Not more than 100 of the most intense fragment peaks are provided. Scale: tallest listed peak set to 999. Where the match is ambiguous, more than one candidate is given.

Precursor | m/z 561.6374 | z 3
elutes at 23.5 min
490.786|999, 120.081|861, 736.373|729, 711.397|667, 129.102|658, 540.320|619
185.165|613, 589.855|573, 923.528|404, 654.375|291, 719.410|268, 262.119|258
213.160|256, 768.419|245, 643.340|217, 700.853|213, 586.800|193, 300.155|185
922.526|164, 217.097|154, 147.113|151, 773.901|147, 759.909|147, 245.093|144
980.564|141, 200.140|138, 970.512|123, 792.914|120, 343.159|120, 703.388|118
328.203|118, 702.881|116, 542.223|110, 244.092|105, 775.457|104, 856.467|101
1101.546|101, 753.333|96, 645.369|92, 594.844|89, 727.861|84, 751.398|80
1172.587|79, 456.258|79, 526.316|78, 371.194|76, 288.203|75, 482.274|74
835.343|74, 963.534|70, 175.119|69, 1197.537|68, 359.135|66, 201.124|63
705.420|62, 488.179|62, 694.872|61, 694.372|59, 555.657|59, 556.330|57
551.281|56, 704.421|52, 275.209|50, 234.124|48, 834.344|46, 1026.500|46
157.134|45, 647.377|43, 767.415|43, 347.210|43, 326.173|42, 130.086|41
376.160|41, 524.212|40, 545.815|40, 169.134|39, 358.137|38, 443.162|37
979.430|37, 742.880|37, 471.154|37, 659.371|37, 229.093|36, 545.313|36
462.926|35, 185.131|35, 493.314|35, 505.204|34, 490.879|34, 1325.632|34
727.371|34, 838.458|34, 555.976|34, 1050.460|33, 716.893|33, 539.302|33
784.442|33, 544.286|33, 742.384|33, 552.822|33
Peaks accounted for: 175.119 is y_1 +R, 556.330 is y_4 +PQR, 328.203 is y_5(2+) +V, 784.442 is y_6 +E, 980.564 is y_8 +PV, 490.786 is y_8(2+), 540.320 is y_9(2+) +V, 589.855 is y_10(2+) +V, 654.375 is y_11(2+) +E, 711.397 is y_12(2+) +N, 768.419 is y_13(2+) +N, 262.119 is b_2 +FN, 376.160 is b_3 +N, 505.204 is b_4 +E, 539.302 is y_4-NH3, 767.415 is y_6-NH3, 963.534 is y_8-NH3, 482.274 is y_8-NH3(2+), 645.369 is y_11-H2O(2+), 702.881 is y_12-NH3(2+), 759.909 is y_13-NH3(2+), 245.093 is b_2-NH3, 359.135 is b_3-NH3, 488.179 is b_4-NH3, 234.124 is a_2, 229.093 is internal-NN, 244.092 is internal-NE, 326.173 is internal-PVE, 343.159 is internal-NEV, 358.137 is internal-NNE, 120.081 is imm. F, 703.388 is y_12-NH3(2+)+i
Sequence: FNNEVVPVEVPQRR
Probability: 99%
Formula: C74H119N23O22
Calculated monoisotopic mass: 1681.8900 Da
Mass error: +0.2 ppm
Protein's organism: Cellulophaga lytica
Neutral mass: 1681.890 Da
Residues the ladder does not order: P7-V8, P11-R13
Likely interfering peptide: AKFATLELTK, charge 2, m/z 561.33; its peaks: 147.113 is y_1, 200.140 is b_2, 347.210 is b_3, 704.421 is y_6, 775.457 is y_7, 922.526 is y_8

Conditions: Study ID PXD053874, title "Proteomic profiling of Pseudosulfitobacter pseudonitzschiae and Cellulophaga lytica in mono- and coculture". The study's record names Cellulophaga lytica and Pseudosulfitobacter pseudonitzschiae. Sample conditions: material: cells from agar colonies; medium: RMAR agar (1.2% agar). The sample was digested using trypsin. The peptide ions were fragmented by HCD; the mass spectrometer was Orbitrap Exploris 480.